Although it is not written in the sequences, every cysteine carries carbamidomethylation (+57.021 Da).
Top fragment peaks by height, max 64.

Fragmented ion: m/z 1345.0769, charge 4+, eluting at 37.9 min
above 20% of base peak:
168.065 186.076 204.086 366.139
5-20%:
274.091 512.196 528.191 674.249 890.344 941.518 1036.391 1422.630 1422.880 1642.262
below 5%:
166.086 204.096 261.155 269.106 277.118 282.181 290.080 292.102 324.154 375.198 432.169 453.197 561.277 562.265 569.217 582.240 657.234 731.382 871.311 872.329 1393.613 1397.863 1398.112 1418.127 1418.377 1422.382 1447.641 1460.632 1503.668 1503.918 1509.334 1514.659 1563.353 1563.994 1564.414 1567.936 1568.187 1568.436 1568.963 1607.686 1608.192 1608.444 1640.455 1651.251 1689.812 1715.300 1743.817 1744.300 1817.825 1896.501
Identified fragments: 261.155 -> y3; 375.198 -> y4; 561.277 -> y5; 731.382 -> y7; 941.518 -> y9; 269.106 -> b2; 432.169 -> b3; 890.344 -> b7; 872.329 -> b7-H2O; 168.065 -> oxonium HexNAc-2H2O; 186.076 -> oxonium HexNAc-H2O; 204.086 -> oxonium HexNAc; 366.139 -> oxonium HexHexNAc; 512.196 -> oxonium HexHexNAcFuc; 528.191 -> oxonium Hex2HexNAc; 1642.262 -> Y1++; 1715.300 -> Y1+Fuc++; 282.181 -> int. PIA
Ranked matches:
#1 MHYDQSQPPYYNVTAMNVPIAVWNGGK carrying about 2296 Da of N-glycan of unsettled composition, taking the precursor as the M+1 isotope peak (strong, 90%)

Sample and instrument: Enzymatic digestion was performed using trypsin. Tandem mass spectra were obtained by HCD.